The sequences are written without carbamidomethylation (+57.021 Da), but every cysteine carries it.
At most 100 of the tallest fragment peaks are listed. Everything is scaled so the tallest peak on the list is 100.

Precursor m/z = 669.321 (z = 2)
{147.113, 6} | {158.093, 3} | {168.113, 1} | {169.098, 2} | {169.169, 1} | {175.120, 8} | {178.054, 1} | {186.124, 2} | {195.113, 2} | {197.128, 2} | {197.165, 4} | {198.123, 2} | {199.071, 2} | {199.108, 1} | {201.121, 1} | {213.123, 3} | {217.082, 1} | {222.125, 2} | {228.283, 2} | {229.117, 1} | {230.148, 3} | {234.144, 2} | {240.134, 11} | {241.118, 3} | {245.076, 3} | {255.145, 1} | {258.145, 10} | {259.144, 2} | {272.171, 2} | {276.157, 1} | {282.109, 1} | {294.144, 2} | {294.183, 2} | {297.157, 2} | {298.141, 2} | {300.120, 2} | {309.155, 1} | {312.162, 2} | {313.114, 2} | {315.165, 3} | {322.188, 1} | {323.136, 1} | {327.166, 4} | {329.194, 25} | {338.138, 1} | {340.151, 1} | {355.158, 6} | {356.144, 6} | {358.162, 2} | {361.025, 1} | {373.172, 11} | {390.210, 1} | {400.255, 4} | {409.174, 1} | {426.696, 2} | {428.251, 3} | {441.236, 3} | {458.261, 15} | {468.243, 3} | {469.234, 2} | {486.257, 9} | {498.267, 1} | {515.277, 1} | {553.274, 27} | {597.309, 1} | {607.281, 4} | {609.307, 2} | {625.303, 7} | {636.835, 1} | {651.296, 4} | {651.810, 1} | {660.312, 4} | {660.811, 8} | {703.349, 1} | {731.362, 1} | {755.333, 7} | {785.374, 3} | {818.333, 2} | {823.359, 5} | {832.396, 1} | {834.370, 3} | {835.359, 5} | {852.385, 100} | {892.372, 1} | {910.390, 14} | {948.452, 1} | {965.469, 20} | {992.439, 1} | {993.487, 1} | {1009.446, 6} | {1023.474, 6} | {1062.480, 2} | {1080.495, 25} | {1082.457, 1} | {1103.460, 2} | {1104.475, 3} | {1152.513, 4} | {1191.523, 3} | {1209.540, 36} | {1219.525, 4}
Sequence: KEDLPSDYGGTR
ID confidence: secure
Mods: none
Molecular formula: C56H88N16O22
Calculated monoisotopic mass: 1336.6259 Da
Explained intensity: 66%
Bond coverage: 9 of 11
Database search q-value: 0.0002
Protein: CRAL-TRIO domain-containing protein (A0A8R2AJK6)
Location: 220-231
Neutral mass: 1336.627 Da
Residues whose order the peaks leave open: S6-D7
Fragment annotation: y1 +R = 175.120 | y4 +GGT = 390.210 | y5 +Y = 553.274 | y7 +SD = 755.333 | y8 +P = 852.385 | y8²⁺ = 426.696 | y9 +L = 965.469 | y10 +D = 1080.495 | y11 +E = 1209.540 | b2 +KE = 258.145 | b3 +D = 373.172 | b4 +L = 486.257 | b7 +PSD = 785.374 | b10 +YGG = 1062.480 | y1-NH3 = 158.093 | y2-NH3 = 259.144 | y8-H2O = 834.370 | y8-NH3 = 835.359 | y9-NH3 = 948.452 | y11-H2O = 1191.523 | b2-H2O = 240.134 | b2-NH3 = 241.118 | b3-H2O = 355.158 | b3-NH3 = 356.144 | b4-H2O = 468.243 | b4-NH3 = 469.234 | a2 = 230.148 | a4 = 458.261 | parent-H2O²⁺ = 660.312 | parent-NH3²⁺ = 660.811 | internal ED-CO = 217.082 | internal DL = 229.117 | internal ED = 245.076 | internal PSD-H2O = 282.109 | internal PSD = 300.120 | internal EDL-H2O = 340.151 | internal EDL = 358.162

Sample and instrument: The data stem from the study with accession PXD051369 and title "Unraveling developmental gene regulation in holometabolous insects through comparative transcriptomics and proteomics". The biological source of the sample is Bombyx mori. Sample conditions: material: whole animal; time: egg, freshly laid (white); stage: egg. Protein cleavage by trypsin. For these measurements the instrument was Orbitrap Exploris 480 and fragmentation was done by HCD.